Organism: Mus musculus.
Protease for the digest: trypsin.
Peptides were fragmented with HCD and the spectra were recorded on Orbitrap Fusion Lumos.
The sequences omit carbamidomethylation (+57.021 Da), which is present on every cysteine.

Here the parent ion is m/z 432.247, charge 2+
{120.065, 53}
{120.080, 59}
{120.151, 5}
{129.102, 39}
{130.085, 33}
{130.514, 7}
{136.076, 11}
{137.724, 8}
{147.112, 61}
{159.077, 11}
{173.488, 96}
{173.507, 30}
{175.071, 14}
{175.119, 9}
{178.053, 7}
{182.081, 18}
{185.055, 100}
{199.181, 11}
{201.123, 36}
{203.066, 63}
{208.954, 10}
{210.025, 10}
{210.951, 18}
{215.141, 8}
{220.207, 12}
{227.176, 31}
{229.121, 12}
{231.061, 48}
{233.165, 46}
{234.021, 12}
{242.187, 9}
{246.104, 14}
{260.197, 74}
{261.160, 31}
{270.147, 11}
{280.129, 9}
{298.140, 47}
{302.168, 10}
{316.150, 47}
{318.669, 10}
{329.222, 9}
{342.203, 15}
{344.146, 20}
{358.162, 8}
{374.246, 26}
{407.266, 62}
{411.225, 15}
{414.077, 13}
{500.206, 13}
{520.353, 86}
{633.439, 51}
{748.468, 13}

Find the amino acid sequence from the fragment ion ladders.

A neutral mass of 862.479 Da follows from the precursor at m/z 432.247 with charge 2+.

y ions: C-terminus first, starting mass water plus a proton (19.018):
y1 147.112: +128.094 = K
y2 260.197: +113.085 = L/I
y3 407.266: +147.069 = F
y4 520.353: +113.087 = L/I
y5 633.439: +113.086 = L/I
y6 748.468: +115.029 = D
How far from the last y ion to MH+? 115.02 = D

b series, N-terminal end first, starting from the mass of a proton (1.007):
b2 231.061: +230.054 = perhaps D + D
b3 344.146: +113.085 = L/I

For the matched peptide, DDLLFLK, the calculated mass is 862.480 Da. The mass differences alone cannot distinguish L from I.

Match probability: 99%
Fragment ions: y(1) (147.112) | y(2) (260.197) | y(3) (407.266) | y(4) (520.353) | y(5) (633.439) | y(6) (748.468) | b(2) (231.061) | b(3) (344.146) | y(1)-H2O (129.102) | y(1)-NH3 (130.085) | y(2)-H2O (242.187) | a(2) (203.066) | a(3) (316.150) | int. LL-CO (199.181) | int. DL-CO (201.123) | int. LL (227.176) | int. DL (229.121) | int. LF-CO (233.165) | int. LF (261.160) | int. DLL (342.203) | int. LLF (374.246) | imm F (120.080)